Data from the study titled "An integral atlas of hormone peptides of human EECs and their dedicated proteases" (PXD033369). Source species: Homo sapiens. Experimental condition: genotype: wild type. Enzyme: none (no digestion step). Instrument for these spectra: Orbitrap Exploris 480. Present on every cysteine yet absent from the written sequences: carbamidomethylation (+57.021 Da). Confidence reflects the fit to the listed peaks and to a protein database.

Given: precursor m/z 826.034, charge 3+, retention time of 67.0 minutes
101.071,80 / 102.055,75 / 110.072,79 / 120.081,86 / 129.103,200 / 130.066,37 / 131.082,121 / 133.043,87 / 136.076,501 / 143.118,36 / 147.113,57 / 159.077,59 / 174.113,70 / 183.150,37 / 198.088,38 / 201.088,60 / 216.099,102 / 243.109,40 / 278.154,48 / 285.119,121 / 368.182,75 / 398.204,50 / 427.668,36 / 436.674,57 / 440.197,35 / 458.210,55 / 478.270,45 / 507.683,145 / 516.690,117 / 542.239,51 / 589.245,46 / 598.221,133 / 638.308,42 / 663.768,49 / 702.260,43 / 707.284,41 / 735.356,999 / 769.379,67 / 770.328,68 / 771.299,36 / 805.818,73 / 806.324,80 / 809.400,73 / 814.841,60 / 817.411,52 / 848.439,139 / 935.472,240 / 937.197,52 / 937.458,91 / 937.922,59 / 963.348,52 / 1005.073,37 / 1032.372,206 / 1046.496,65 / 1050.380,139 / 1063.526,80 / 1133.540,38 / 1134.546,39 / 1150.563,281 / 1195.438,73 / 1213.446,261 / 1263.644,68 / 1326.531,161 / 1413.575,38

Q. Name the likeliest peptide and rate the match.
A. HFAADCCTSYISQSIPCSLMK - very strong, 99%

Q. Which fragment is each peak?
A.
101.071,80 immonium Q / 102.055,75 unknown / 110.072,79 immonium H / 120.081,86 immonium F / 129.103,200 y1-H2O / 130.066,37 unknown / 131.082,121 unknown / 133.043,87 immonium C(cam) / 136.076,501 immonium Y / 143.118,36 unknown / 147.113,57 y1 / 159.077,59 unknown / 174.113,70 unknown / 183.150,37 unknown / 198.088,38 internal SQ-H2O / 201.088,60 unknown / 216.099,102 internal SQ / 243.109,40 unknown / 278.154,48 y2 / 285.119,121 unknown / 368.182,75 y6++ / 398.204,50 unknown / 427.668,36 unknown / 436.674,57 unknown / 440.197,35 unknown / 458.210,55 internal SIPC / 478.270,45 y4 / 507.683,145 unknown / 516.690,117 b9-H2O++ / 542.239,51 b5 / 589.245,46 internal PCSLM / 598.221,133 b10-H2O++ / 638.308,42 y5 / 663.768,49 b11++ / 702.260,43 unknown / 707.284,41 b12++ / 735.356,999 y6 / 769.379,67 unknown / 770.328,68 unknown / 771.299,36 unknown / 805.818,73 b14-H2O++ / 806.324,80 b14-NH3++ / 809.400,73 unknown / 814.841,60 unknown / 817.411,52 unknown / 848.439,139 y7 / 935.472,240 y8 / 937.197,52 unknown / 937.458,91 unknown / 937.922,59 unknown / 963.348,52 b8 / 1005.073,37 unknown / 1032.372,206 b9-H2O / 1046.496,65 y9-NH3 / 1050.380,139 b9 / 1063.526,80 y9 / 1133.540,38 y10-NH3 / 1134.546,39 y10-NH3 isotope / 1150.563,281 y10 / 1195.438,73 b10-H2O / 1213.446,261 b10 / 1263.644,68 y11 / 1326.531,161 b11 / 1413.575,38 b12

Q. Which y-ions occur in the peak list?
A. y1, y2, y4, y5, y6, y7, y8, y9, y10 and y11.

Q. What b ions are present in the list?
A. b5, b8, b9, b10, b11 and b12.